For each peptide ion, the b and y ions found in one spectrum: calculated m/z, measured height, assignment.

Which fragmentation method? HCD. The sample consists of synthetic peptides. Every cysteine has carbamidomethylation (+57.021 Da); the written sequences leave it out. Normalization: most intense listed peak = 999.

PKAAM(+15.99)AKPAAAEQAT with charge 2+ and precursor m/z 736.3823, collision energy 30
120.066 = 50 y1
191.103 = 60 y2
226.155 = 320 b2
297.192 = 120 b3
319.161 = 110 y3
368.229 = 70 b4
448.204 = 30 y4
477.266 = 40 b10²⁺
512.784 = 110 b11²⁺
515.265 = 70 b5
577.305 = 250 b12²⁺
586.302 = 190 b6
623.808 = 30 y13²⁺
641.335 = 769 b13²⁺
676.853 = 999 b14²⁺
687.856 = 50 y14²⁺
714.397 = 270 b7
758.368 = 240 y8
882.487 = 70 b9
886.463 = 40 y9
953.524 = 100 b10
957.500 = 30 y10
1024.561 = 140 b11
1104.535 = 40 y11
1153.603 = 170 b12
1175.573 = 50 y12
1246.610 = 160 y13
1281.662 = 20 b13

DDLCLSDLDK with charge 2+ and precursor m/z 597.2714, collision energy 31
147.113 = 160 y1
231.061 = 340 b2
262.140 = 200 y2
344.145 = 200 b3
375.224 = 160 y3
425.702 = 80 y7²⁺
482.244 = 90 y8²⁺
490.251 = 140 y4
504.176 = 80 b4
577.283 = 609 y5
690.367 = 799 y6
704.292 = 70 b6
850.398 = 999 y7
963.482 = 210 y8

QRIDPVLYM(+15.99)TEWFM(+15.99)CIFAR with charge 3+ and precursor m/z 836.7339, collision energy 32
175.119 = 200 y1
246.156 = 260 y2
285.167 = 40 b2
305.669 = 60 b5²⁺
355.203 = 40 b6²⁺
393.224 = 390 y3
398.251 = 20 b3
407.191 = 20 y6²⁺
411.745 = 130 b7²⁺
480.725 = 60 y7²⁺
493.277 = 140 b8²⁺
506.309 = 120 y4
513.278 = 490 b4
566.795 = 120 b9²⁺
573.765 = 110 y8²⁺
610.331 = 110 b5
617.318 = 40 b10²⁺
666.339 = 320 y5
709.399 = 599 b6
774.879 = 70 b12²⁺
813.375 = 350 y6
822.483 = 999 b7
848.414 = 50 b13²⁺
960.443 = 450 y7
985.547 = 440 b8
1146.522 = 390 y8
1233.630 = 20 b10
1275.565 = 100 y9
1362.672 = 120 b11
1376.613 = 130 y10
1523.648 = 20 y11

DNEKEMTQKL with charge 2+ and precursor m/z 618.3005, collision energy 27
230.077 = 333 b2
260.197 = 666 y2
359.120 = 333 b3
503.766 = 333 y8²⁺
552.753 = 333 b9²⁺
560.787 = 999 y9²⁺
749.386 = 333 y6
877.481 = 333 y7
976.404 = 666 b8

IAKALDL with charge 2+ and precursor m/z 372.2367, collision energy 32
132.102 = 589 y1
185.128 = 300 b2
247.129 = 480 y2
313.223 = 310 b3
360.213 = 70 y3
384.261 = 539 b4
431.250 = 80 y4
497.345 = 70 b5
559.345 = 529 y5
612.372 = 250 b6
630.382 = 999 y6

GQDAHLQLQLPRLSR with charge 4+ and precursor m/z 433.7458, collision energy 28
175.119 = 20 y1
186.087 = 120 b2
301.114 = 10 b3
314.698 = 50 y5²⁺
371.240 = 90 y6²⁺
408.591 = 20 y10³⁺
435.269 = 160 y7²⁺
454.277 = 430 y11³⁺
477.956 = 190 y12³⁺
491.811 = 310 y8²⁺
516.299 = 999 y13³⁺
519.955 = 10 b14³⁺
555.841 = 440 y9²⁺
612.383 = 470 y10²⁺
680.912 = 40 y11²⁺

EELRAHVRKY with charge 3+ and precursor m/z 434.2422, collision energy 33
182.081 = 80 y1
259.092 = 50 b2
283.176 = 40 y4²⁺
310.176 = 70 y2
351.706 = 120 y5²⁺
368.690 = 20 b6²⁺
387.224 = 90 y6²⁺
465.275 = 240 y7²⁺
466.277 = 260 y3
496.275 = 300 b8²⁺
521.817 = 999 y8²⁺
528.278 = 40 b4
560.323 = 689 b9²⁺
565.346 = 649 y4
586.338 = 629 y9²⁺
599.315 = 40 b5
702.405 = 100 y5
736.374 = 30 b6
773.442 = 80 y6